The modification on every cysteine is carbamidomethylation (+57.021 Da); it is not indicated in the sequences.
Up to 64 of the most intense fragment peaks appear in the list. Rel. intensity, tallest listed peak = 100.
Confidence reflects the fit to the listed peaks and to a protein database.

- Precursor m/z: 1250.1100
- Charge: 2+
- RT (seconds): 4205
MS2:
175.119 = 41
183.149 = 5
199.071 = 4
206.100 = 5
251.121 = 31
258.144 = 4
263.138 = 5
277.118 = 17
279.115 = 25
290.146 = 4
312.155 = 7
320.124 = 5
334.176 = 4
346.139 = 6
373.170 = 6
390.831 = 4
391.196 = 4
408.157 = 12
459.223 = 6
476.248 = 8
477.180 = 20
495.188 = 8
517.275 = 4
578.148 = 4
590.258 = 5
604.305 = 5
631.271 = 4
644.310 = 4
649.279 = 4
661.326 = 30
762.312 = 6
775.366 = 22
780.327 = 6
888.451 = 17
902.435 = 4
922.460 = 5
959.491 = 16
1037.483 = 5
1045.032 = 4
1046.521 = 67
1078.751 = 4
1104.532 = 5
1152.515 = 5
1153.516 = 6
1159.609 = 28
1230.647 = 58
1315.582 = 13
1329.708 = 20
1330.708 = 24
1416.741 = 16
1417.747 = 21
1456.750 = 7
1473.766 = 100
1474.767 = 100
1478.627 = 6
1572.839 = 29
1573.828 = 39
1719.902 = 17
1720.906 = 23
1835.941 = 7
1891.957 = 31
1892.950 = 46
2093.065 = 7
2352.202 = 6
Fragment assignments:
y1 +R: 175.12
y2 +D: 290.15
y4 +NL: 517.28
y5 +S: 604.31
y6 +G: 661.33
y7 +N: 775.37
y8 +L: 888.45
y9 +A: 959.49
y10 +S: 1046.52
y11 +I: 1159.61
y12 +A: 1230.65
y13 +V: 1329.71
y14 +S: 1416.74
y15 +G: 1473.77
y16 +V: 1572.84
y17 +F: 1719.90
y19 +GD: 1891.96
b2 +MF: 279.12
b3 +E: 408.16
b4 +S: 495.19
b7 +LGD: 780.33
y6-NH3: 644.31
y15-NH3: 1456.75
b4-H2O: 477.18
b5-H2O: 590.26
b7-H2O: 762.31
b11-H2O: 1152.52
a2: 251.12
internal SLG: 258.14
internal FE: 277.12
internal GDF: 320.12
internal SLGD: 373.17
internal FVGS: 391.20
b11-H2O isotope: 1153.52
y13 isotope: 1330.71
y14 isotope: 1417.75
y15 isotope: 1474.77
y17 isotope: 1720.91
y19 isotope: 1892.95
Candidate peptides: {"MFESLGDFVGSVAISALNGSNLDR": 0.99}
Modified residues: none | Formula: C108H171N29O37S | Calculated mass: 2498.2111 Da | Organism: Coprothermobacter proteolyticus | Residues whose order the peaks leave open: M1-F2, G6-D7, N21-L22

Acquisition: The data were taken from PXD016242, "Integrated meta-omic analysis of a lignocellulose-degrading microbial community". Sample details: organism: SEM1b microbial consortium (Ruminiclostridium thermocellum, Coprothermobacter proteolyticus, Methanothermobacter thermautotrophicus and others); material: cells from culture; medium: spruce cellulose medium; time: 13 h. The enzyme used for digestion was trypsin. Fragment spectra were generated by HCD and measured on Q Exactive.